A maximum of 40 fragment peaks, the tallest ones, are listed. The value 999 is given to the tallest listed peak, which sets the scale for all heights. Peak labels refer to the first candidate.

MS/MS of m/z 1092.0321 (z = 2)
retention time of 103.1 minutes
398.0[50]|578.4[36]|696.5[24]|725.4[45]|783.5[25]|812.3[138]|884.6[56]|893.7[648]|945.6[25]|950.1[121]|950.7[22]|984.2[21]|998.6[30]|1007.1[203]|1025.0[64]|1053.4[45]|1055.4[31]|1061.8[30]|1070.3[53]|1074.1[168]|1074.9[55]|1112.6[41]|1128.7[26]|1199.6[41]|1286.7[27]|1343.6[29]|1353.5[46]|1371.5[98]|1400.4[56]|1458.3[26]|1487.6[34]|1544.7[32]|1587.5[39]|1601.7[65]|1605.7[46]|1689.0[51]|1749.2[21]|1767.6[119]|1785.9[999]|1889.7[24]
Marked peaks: {"y5": 578.4, "b8": 696.5, "y6": 725.4, "b9": 783.5, "y7": 812.3, "y19-H2O++": 884.6, "y19++": 893.7, "y20++": 950.1, "y8": 998.6, "y21++": 1007.1, "b13-H2O": 1053.4, "y9": 1055.4, "y10": 1112.6, "b14": 1128.7, "y11": 1199.6, "y12": 1286.7, "b16-H2O": 1353.5, "b16": 1371.5, "y15": 1487.6, "y16": 1544.7, "y17": 1601.7, "b18": 1605.7, "y18": 1689.0, "y19-H2O": 1767.6, "y19": 1785.9, "b21": 1889.7}
Suggested sequence: AVNIPSGGSGGSSGGWSFGNLFK (confidence 0.99)
Calculated mass: 2182.0443 Da
Mass error: +2.4 ppm
Backbone bonds with an ion: 17 of 22
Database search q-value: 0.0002
Protein match: Spider silk-constituting element SpiCE-NMi1 (SpiCE-NMi1, A0A8X6WI55)
Measured neutral mass: 2182.050 Da

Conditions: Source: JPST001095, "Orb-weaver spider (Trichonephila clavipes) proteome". Biological source: Trichonephila clavipes. Recorded for this sample: material: dragline silk. The protease used was trypsin. The instrument was LTQ Orbitrap. Fragment m/z values are accurate only to about 0.5.